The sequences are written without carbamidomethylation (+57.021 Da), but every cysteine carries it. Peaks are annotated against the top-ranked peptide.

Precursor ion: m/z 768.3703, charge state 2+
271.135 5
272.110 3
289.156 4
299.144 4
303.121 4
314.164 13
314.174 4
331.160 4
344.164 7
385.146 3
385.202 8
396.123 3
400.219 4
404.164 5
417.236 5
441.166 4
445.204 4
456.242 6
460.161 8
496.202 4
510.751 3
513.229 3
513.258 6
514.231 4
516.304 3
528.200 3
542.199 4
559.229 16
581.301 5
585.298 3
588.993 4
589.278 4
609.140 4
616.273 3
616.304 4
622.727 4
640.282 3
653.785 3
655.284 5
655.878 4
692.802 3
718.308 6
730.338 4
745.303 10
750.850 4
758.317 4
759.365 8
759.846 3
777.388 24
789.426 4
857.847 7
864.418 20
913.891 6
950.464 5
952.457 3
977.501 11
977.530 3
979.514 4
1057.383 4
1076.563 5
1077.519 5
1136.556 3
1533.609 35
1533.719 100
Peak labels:
777.388  y6
864.418  y7
559.229  b5
977.501  y8
759.365  precursor-H2O(2+)
460.161  b4
655.284  b6-NH3
1076.563  y9
542.199  b5-NH3
759.846  precursor-NH3(2+)
516.304  y4
Best candidate: TENDVISCTIDIR
ID confidence: 0.90
Mods: only the fixed ones
Calculated monoisotopic mass: 1534.7297 Da
Precursor mass error: -2.4 ppm
Explained intensity: 23%
Backbone bonds with an ion: 5 of 12
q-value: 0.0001
Precursor neutral mass: 1534.726 Da
Further peaks fit a co-eluting peptide: IAEAAGACAVMALER/2 at m/z 766.87, with b4 385.202, b5 456.242, b6 513.258, y7 789.426

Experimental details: enzyme=trypsin.